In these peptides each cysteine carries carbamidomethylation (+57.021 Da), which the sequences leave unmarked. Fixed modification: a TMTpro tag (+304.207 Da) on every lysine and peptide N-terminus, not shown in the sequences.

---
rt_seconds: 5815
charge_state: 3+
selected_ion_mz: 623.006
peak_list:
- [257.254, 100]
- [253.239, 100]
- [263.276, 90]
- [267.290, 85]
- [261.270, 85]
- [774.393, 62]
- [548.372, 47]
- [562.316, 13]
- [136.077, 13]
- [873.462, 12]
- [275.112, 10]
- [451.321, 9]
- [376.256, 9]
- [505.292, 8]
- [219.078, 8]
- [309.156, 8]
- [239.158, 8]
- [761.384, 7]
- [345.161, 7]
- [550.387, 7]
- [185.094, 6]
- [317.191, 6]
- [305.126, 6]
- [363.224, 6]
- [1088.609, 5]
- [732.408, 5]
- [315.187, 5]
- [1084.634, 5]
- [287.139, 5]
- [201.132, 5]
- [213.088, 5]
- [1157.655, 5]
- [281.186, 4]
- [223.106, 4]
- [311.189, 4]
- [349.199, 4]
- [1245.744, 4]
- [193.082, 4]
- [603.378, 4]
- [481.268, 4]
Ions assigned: 451.321 y_1, 548.372 y_2, 376.256 b_1, 505.292 b_2, 562.316 b_3, 774.393 b_5, 873.462 b_6
Leading candidate: AEGPDVAM(+15.99)DLPK 99%
Modifications: oxidation on M8; Elemental formula: C69[13C]14H137N15[15N]4O26S; Monoisotopic mass: 1866.0054 Da; Backbone bonds with an ion: 7 of 11; Observed mass: 1865.996 Da

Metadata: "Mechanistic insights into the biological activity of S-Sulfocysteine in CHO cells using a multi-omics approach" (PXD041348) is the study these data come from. Sample from Cricetulus griseus. Sample conditions: run type: fraction series; strain: CHO-K1 GS; material: cells; extract: tryptic peptides, high pH reversed-phase fraction; fraction: fraction 2. Digestion protease: trypsin. Analysis was carried out on timsTOF Pro.